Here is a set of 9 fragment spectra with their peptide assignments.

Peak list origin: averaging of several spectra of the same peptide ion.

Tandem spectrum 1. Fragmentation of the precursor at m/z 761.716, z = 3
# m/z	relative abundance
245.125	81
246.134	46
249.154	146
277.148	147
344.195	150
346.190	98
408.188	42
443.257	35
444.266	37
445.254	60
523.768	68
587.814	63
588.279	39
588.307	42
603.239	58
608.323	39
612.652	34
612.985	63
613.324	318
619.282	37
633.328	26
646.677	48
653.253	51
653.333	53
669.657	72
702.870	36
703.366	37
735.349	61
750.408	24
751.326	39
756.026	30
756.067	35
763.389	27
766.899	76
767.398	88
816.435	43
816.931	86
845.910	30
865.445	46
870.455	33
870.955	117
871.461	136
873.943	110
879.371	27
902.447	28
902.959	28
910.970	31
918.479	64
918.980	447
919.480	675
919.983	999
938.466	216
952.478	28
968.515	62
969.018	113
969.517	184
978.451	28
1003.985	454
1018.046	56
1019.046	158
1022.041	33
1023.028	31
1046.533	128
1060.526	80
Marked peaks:
ion	m/z
a2	249.154
b2	277.148
b3	408.188
y9²⁺	523.768
y10²⁺	587.814
y5	588.279
y10²⁺+i	588.307
b10²⁺	619.282
y11²⁺	653.333
y17³⁺	669.657
y12²⁺	702.870
y12²⁺+i	703.366
y6	735.349
b6	751.326
parent-NH3³⁺	756.026
y13²⁺	766.899
y13²⁺+i	767.398
y14²⁺	816.435
y15-NH3²⁺	865.445
y15²⁺	873.943
b7	879.371
y16²⁺	938.466
b8	978.451
y17²⁺	1003.985
y9	1046.533
y18²⁺	1060.526
Sequences that fit: {"YLMEDVQVMKPTIFC(+57.02)GVPR": "99%"}
Molecular formula: C102H163N25O28S3

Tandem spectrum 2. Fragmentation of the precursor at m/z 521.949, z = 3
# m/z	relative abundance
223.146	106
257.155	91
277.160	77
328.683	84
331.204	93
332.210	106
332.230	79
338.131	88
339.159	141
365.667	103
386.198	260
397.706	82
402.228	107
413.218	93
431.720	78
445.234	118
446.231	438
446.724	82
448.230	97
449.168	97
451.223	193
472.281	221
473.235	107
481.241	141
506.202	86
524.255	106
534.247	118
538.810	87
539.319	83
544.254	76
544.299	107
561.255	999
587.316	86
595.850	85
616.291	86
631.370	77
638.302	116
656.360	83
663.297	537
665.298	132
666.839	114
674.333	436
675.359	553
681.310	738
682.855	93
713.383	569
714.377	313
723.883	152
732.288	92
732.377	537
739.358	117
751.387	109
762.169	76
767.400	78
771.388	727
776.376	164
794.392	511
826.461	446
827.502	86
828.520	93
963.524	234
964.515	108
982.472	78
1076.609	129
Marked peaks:
ion	m/z
y6²⁺	328.683
int GPSP	339.159
y4	472.281
int C(+57.02)IIH	524.255
y10²⁺	538.810
y10²⁺+i	539.319
y6	656.360
y12-NH3²⁺	666.839
y12²⁺	675.359
y7	713.383
y7+i	714.377
y8	826.461
y9	963.524
y9+i	964.515
y10	1076.609
Sequences that fit: {"VN(+0.98)C(+57.02)IIHLGPSPVTR": "99%"}
Molecular formula: C68H114N20O20S

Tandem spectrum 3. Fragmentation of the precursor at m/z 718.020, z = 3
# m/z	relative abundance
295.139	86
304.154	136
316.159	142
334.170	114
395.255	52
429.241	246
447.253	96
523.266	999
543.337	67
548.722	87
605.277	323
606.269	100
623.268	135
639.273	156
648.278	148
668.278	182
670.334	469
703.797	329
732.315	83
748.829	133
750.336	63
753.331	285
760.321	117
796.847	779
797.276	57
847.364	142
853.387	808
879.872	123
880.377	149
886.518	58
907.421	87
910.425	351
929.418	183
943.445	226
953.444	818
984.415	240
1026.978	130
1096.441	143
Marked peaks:
ion	m/z
y2	304.154
b3-H2O	316.159
b3	334.170
b4-H2O	429.241
b4	447.253
y5	623.268
y11²⁺	668.278
y12²⁺	703.797
y13²⁺	753.331
y6	760.321
y14²⁺	796.847
y7	847.364
y15²⁺	853.387
y17²⁺	953.444
y8	984.415
y18²⁺	1026.978
Sequences that fit: {"VFSLLSVASTYHSHGFDER": "99%"}
Molecular formula: C97H142N26O30

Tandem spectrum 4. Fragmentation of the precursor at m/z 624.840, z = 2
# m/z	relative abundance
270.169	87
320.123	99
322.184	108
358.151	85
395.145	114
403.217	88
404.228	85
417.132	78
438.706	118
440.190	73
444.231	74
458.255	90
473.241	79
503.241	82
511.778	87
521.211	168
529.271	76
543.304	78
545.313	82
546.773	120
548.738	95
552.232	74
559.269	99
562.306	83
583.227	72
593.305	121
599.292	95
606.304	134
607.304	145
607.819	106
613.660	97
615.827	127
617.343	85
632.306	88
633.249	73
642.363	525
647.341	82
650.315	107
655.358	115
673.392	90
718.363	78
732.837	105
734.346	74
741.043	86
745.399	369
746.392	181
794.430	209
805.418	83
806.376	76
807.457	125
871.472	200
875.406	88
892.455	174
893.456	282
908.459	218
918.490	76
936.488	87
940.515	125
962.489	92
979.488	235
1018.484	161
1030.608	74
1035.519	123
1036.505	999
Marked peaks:
ion	m/z
int GSSY	395.145
y6²⁺	403.217
b5	444.231
y4	545.313
b6	607.304
parent-H2O²⁺	615.827
y5	642.363
y6	805.418
y7	892.455
y8	979.488
y9-H2O	1018.484
y9	1036.505
Sequences that fit: {"VLGSSYPWIAR": "99%"}
Molecular formula: C59H89N15O15

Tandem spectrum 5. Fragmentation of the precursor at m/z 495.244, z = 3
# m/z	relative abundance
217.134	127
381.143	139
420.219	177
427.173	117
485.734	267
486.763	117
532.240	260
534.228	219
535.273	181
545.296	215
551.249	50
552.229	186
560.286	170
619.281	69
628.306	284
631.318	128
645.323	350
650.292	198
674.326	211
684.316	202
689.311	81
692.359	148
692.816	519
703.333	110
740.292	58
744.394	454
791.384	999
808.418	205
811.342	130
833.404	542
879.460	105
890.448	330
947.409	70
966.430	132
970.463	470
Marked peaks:
ion	m/z
y3	420.219
y8²⁺	485.734
y9²⁺	535.273
y12²⁺	692.816
y7	833.404
y8	970.463
Sequences that fit: {"VEGEVHALNDSWK": "99%"}
Molecular formula: C65H98N18O22

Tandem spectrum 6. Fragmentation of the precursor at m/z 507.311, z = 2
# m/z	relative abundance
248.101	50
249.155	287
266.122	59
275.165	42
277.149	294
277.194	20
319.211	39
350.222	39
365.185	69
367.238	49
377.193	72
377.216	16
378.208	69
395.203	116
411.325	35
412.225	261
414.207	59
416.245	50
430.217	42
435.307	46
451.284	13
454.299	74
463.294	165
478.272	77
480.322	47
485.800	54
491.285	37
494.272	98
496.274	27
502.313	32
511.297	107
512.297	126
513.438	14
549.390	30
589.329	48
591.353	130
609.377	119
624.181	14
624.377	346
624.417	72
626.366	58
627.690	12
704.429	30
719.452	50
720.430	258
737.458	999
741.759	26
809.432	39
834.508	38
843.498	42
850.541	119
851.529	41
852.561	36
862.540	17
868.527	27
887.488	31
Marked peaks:
ion	m/z
a2	249.155
int HQ	266.122
y2	275.165
b2	277.149
int VHQ	365.185
y3-NH3	395.203
y3	412.225
int LLVH	463.294
int LVHQ	478.272
y4-NH3	494.272
y4	511.297
y5	624.377
y6-NH3	720.430
y6	737.458
y7	850.541
Sequences that fit: {"YLLLVHQK": "99%"}
Molecular formula: C49H80N12O11

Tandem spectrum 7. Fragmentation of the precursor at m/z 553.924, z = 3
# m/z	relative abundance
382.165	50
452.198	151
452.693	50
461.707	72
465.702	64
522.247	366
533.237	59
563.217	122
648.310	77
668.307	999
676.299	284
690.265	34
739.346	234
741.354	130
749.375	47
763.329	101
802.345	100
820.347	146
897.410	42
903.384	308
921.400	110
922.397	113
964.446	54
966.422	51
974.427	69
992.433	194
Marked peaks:
ion	m/z
b6²⁺	382.165
b8-H2O²⁺	452.198
b8-H2O²⁺+i	452.693
b4	563.217
a5	648.310
y6	668.307
b5	676.299
y7	739.346
b6	763.329
b7-H2O	802.345
b7	820.347
y9	897.410
b8-H2O	903.384
b8	921.400
b8+i	922.397
a9	964.446
b9-H2O	974.427
b9	992.433
Sequences that fit: {"YHFDLSGTAFGSMAR": "90%"}
Molecular formula: C74H106N20O22S

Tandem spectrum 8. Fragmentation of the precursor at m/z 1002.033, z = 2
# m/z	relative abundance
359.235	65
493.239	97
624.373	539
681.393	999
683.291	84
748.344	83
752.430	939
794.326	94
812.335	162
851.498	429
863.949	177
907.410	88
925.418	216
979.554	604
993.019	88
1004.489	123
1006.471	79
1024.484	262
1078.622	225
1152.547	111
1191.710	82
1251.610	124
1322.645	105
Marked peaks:
ion	m/z
y3	359.235
b4-H2O	493.239
y6	624.373
y7	681.393
b6	683.291
y8	752.430
b7-H2O	794.326
b7	812.335
y9	851.498
y17²⁺	863.949
b8-H2O	907.410
b8	925.418
y10	979.554
parent-H2O²⁺	993.019
b9-H2O	1006.471
b9	1024.484
y11	1078.622
b10	1152.547
y12	1191.710
b11	1251.610
b12	1322.645
Sequences that fit: {"YLSFGDELVQVAGPPAIAR": "99%"}
Molecular formula: C92H143N23O27

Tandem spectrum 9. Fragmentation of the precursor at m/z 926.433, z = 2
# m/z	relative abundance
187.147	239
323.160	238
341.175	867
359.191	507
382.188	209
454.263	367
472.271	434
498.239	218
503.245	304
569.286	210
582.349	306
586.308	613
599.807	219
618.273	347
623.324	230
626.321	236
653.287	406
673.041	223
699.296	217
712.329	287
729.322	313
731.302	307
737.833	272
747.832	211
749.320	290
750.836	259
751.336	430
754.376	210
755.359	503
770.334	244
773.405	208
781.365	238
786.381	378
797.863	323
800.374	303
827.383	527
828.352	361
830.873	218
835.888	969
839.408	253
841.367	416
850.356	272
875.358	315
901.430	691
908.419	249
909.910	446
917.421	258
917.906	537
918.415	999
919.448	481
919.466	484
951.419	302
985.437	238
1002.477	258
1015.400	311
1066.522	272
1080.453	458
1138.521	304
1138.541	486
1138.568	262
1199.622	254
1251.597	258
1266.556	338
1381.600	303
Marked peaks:
ion	m/z
b4-H2O	341.175
b4	359.191
b5-H2O	454.263
b5	472.271
y4	503.245
b6-NH3	569.286
b6	586.308
y5	618.273
y6-H2O	731.302
y6	749.320
b7-H2O	754.376
b7-NH3	755.359
y13²⁺	797.863
b14²⁺	800.374
b15-NH3²⁺	827.383
b15²⁺	835.888
y14²⁺	841.367
y7	850.356
b8	901.430
parent-H2O²⁺	917.421
parent-NH3²⁺	917.906
parent-NH3²⁺+i	918.415
y8	951.419
b9-NH3	985.437
b9	1002.477
y9	1080.453
y10	1266.556
Sequences that fit: {"VASTLNWETTMDHLAY": "99%"}
Molecular formula: C82H122N20O27S

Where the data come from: The sample material stems from Zea mays. Which fragmentation method? CID.